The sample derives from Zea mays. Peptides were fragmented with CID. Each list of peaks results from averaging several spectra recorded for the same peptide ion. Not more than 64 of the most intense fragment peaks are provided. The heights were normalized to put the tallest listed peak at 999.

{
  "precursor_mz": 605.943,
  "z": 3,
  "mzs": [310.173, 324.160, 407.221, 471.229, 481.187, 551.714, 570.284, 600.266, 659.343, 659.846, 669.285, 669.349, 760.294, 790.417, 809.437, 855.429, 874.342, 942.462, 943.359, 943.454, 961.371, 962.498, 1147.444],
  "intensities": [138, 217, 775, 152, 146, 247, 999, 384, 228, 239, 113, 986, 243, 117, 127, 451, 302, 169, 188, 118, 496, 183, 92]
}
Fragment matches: 310.173 [y2 +YK], 407.221 [y3 +P], 570.284 [y4 +Y], 669.349 [y5 +V], 855.429 [y6 +W], 942.462 [y7 +S], 324.160 [b3 +SVH], 471.229 [b4 +F], 600.266 [b5 +E], 760.294 [b6 +C[+57.0215]], 874.342 [b7 +N], 961.371 [b8 +S], 481.187 [b8 2+], 1147.444 [b9 +W], 943.359 [b8-H2O], 943.454 [y7 iso1]
Assignment: SVHFEC[+57.0215]NSWVYPYK [near certain]
Mods: carbamidomethylation on C6; Monoisotopic mass: 1814.8086 Da; Share of listed intensity explained: 82%; Bond coverage: 10 of 13; Order taken from the database: S1-H3, Y13-K14